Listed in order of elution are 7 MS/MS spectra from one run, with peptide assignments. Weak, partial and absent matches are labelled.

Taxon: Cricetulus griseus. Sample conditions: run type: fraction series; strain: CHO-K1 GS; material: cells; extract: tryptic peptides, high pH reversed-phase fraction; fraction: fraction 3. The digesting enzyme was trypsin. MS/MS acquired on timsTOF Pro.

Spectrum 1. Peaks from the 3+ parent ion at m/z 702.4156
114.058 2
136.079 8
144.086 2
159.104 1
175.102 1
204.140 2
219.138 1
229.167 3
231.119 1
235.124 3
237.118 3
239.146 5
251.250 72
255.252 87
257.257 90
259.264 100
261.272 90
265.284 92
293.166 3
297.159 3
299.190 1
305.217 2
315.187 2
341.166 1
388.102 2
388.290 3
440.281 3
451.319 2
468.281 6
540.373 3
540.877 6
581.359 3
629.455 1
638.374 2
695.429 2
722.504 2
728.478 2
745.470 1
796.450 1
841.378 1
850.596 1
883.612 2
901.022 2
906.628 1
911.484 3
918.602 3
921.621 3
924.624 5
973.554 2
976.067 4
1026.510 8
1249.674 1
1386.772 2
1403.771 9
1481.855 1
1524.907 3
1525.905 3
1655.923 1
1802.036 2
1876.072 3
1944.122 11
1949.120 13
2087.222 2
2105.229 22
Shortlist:
1. (tmtpro)-YLGGTDDPVK(tmtpro)K(tmtpro) 90%
Modifications: a TMTpro tag on the N-terminus, a TMTpro tag on K10 and a TMTpro tag on K11
Precursor mass error: -4.8 ppm
What each peak is:
m/z 451.32: y1
m/z 883.61: y2
m/z 540.37: y4^2
m/z 1524.91: y9
m/z 468.28: b1
m/z 581.36: b2
m/z 638.37: b3
m/z 796.45: b5
m/z 911.48: b6
m/z 1026.51: b7
m/z 440.28: a1
m/z 2105.23: prec
m/z 1525.91: y9 iso1

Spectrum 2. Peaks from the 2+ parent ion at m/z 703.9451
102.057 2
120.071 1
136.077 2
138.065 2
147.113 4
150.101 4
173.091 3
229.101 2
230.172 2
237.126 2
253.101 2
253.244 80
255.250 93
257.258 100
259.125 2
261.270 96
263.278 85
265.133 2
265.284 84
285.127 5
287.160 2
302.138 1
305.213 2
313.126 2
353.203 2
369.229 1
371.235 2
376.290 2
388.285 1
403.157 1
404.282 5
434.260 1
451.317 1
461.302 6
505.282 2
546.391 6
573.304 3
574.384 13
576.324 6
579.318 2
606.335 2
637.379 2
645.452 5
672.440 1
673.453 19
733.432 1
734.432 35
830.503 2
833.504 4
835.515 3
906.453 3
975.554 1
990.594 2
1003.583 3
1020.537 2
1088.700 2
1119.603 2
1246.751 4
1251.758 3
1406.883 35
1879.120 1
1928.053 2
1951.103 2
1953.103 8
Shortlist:
1. (tmtpro)-VGLVPGEK(tmtpro) 90%
Modifications: a TMTpro tag on the N-terminus and a TMTpro tag on K8
Precursor mass error: -2.4 ppm
Protein match: Cation-independent mannose-6-phosphate receptor (Igf2r, A0A8C2MX50)
What each peak is:
m/z 451.32: y1
m/z 637.38: y3
m/z 734.43: y4
m/z 833.50: y5
m/z 404.28: b1
m/z 461.30: b2
m/z 574.38: b3
m/z 673.45: b4
m/z 376.29: a1
m/z 546.39: a3
m/z 1406.88: prec
m/z 305.21: cleaved tag

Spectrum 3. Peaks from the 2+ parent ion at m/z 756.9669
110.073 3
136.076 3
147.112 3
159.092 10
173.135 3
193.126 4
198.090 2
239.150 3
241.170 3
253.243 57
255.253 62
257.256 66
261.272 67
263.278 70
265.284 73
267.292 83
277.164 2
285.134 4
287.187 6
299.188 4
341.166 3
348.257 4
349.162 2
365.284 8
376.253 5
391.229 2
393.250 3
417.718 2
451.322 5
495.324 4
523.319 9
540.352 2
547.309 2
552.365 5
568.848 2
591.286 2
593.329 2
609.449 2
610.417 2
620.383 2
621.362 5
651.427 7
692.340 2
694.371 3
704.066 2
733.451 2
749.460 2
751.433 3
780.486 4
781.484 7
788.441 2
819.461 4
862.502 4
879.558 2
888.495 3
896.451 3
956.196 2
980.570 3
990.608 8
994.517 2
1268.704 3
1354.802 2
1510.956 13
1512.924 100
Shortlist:
1. (tmtpro)-AFPLEVTK(tmtpro) 90%
Modifications: a TMTpro tag on the N-terminus and a TMTpro tag on K8
Precursor mass error: -1.1 ppm
Protein match: General transcription and DNA repair factor IIH helicase subunit XPD (ERCC2, Q60452)
What each peak is:
m/z 451.32: y1
m/z 552.37: y2
m/z 651.43: y3
m/z 780.49: y4
m/z 990.61: y6
m/z 376.25: b1
m/z 523.32: b2
m/z 620.38: b3
m/z 733.45: b4
m/z 862.50: b5
m/z 348.26: a1
m/z 495.32: a2
m/z 1512.92: prec

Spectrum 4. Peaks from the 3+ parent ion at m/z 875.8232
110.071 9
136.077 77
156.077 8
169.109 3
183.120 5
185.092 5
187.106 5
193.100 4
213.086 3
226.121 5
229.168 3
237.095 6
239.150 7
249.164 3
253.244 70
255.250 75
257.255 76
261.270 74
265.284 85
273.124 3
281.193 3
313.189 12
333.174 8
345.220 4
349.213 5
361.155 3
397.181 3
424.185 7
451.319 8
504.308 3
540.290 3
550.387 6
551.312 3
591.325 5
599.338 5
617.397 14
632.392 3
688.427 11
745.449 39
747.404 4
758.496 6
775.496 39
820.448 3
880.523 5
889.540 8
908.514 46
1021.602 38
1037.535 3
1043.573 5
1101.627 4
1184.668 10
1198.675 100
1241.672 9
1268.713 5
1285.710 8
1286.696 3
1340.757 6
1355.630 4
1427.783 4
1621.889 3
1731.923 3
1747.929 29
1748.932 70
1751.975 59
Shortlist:
1. (tmtpro)-AQIAGYLYGVSPPDNPQVK(tmtpro) 99%
Modifications: a TMTpro tag on the N-terminus and a TMTpro tag on K19
Precursor mass error: +0.7 ppm
What each peak is:
m/z 451.32: y1
m/z 550.39: y2
m/z 775.50: y4
m/z 889.54: y5
m/z 1101.63: y7
m/z 551.31: y7^2
m/z 1198.68: y8
m/z 1285.71: y9
m/z 504.31: b2
m/z 617.40: b3
m/z 688.43: b4
m/z 745.45: b5
m/z 908.51: b6
m/z 1021.60: b7
m/z 1184.67: b8
m/z 1241.67: b9
m/z 1340.76: b10
m/z 1427.78: b11
m/z 1621.89: b13
m/z 591.33: y8-17^2
m/z 880.52: a6
m/z 313.19: int(QIA)
m/z 424.19: int(PPDN)
m/z 136.08: imm Y

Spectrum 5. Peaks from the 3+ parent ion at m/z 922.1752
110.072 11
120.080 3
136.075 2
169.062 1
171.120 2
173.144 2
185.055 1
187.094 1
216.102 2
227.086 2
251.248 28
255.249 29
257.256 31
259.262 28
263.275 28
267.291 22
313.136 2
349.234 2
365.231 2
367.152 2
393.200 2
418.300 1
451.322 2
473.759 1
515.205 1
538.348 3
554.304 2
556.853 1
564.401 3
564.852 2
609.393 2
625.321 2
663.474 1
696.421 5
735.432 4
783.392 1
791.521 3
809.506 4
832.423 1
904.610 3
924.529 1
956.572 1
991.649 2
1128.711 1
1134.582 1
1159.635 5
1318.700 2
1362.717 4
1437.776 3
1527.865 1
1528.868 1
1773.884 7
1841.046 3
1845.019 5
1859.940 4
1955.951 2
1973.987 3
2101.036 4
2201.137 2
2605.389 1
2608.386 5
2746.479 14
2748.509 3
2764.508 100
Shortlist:
1. (tmtpro)-GFNLEELETNNAHSIQVLK(tmtpro) 90%
Modifications: a TMTpro tag on the N-terminus and a TMTpro tag on K19
Precursor mass error: -0.5 ppm
Protein match: Guanine nucleotide-binding protein-like 3 (Gnl3, A0A9J7F2E1)
What each peak is:
m/z 451.32: y1
m/z 564.40: y2
m/z 663.47: y3
m/z 791.52: y4
m/z 904.61: y5
m/z 991.65: y6
m/z 1128.71: y7
m/z 564.85: y7^2
m/z 1528.87: y11
m/z 1773.88: b13
m/z 1973.99: b15
m/z 2201.14: b17
m/z 1955.95: b15-18
m/z 2764.51: prec
m/z 110.07: imm H
m/z 120.08: imm F

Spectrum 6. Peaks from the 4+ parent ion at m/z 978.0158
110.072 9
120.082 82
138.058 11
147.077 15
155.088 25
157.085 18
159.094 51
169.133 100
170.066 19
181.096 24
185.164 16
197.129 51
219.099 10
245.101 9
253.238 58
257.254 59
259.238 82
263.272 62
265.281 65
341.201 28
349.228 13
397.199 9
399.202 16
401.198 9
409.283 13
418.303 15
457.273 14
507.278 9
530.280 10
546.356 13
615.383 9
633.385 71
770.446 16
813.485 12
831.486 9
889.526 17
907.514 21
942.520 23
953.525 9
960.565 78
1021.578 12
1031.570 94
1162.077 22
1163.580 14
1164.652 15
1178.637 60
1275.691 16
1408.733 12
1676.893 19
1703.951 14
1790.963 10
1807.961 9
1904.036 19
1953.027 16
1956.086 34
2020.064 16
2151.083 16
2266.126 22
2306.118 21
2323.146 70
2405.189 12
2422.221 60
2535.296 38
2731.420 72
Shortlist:
1. (tmtpro)-QLSPTEAFPVLVGDMDNSGSLNAQIIHQLSPGLR 70%
2. (tmtpro)-LQSPTEAFPVLVGDMDNSGSLNAQIIHQLSPGLR 20%
The order of two neighbouring residues is in doubt.
What each peak is (best match):
m/z 770.45: y7
m/z 907.51: y8
m/z 1703.95: y16
m/z 2020.06: y19
m/z 2151.08: y20
m/z 2266.13: y21
m/z 2323.15: y22
m/z 1162.08: y22^2
m/z 2422.22: y23
m/z 2535.30: y24
m/z 2731.42: y26
m/z 546.36: b2
m/z 633.39: b3
m/z 831.49: b5
m/z 1031.57: b7
m/z 1178.64: b8
m/z 1275.69: b9
m/z 2306.12: y22-17
m/z 2405.19: y23-17
m/z 615.38: b3-18
m/z 813.49: b5-18
m/z 942.52: b6-18
m/z 169.13: int(PV-28)
m/z 197.13: int(PV)
m/z 409.28: int(PVLV)
m/z 110.07: imm H
m/z 120.08: imm F
Another precursor seems to contribute: (tmtpro)-IPTSSVAGFDELVWQ, charge 2, m/z 977.02; its peaks: y1 147.08, b6 889.53, b7 960.57, y10 1163.58, b9 1164.65, b11 1408.73

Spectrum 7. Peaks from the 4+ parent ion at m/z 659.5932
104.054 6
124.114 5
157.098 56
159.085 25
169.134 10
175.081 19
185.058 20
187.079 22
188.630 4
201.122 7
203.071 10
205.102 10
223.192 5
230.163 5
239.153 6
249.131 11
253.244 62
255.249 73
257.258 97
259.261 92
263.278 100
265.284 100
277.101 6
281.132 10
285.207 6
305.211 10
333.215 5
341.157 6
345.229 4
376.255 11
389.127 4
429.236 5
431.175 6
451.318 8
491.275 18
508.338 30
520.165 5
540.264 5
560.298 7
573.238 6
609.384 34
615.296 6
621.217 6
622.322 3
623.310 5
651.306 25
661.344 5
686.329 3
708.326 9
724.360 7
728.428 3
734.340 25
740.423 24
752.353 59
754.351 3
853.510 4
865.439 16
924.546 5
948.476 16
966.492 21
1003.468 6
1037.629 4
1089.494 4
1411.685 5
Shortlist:
1. (tmtpro)-ADC(cam)TITMADSDLLALMTGK(tmtpro) 99%
Modifications: a TMTpro tag on the N-terminus, carbamidomethylation on C3 and a TMTpro tag on K19
Precursor mass error: -4.8 ppm
Protein match: Sterol carrier protein 2 (Scp2, G3GW11)
What each peak is:
m/z 451.32: y1
m/z 508.34: y2
m/z 609.38: y3
m/z 740.42: y4
m/z 853.51: y5
m/z 924.55: y6
m/z 1037.63: y7
m/z 491.28: b2
m/z 651.31: b3
m/z 752.35: b4
m/z 865.44: b5
m/z 966.49: b6
m/z 734.34: b4-18
m/z 948.48: b6-18
m/z 623.31: a3
m/z 724.36: a4
m/z 389.13: int(ADSD)
m/z 431.18: int(DSDL)
m/z 104.05: imm M
m/z 305.21: cleaved tag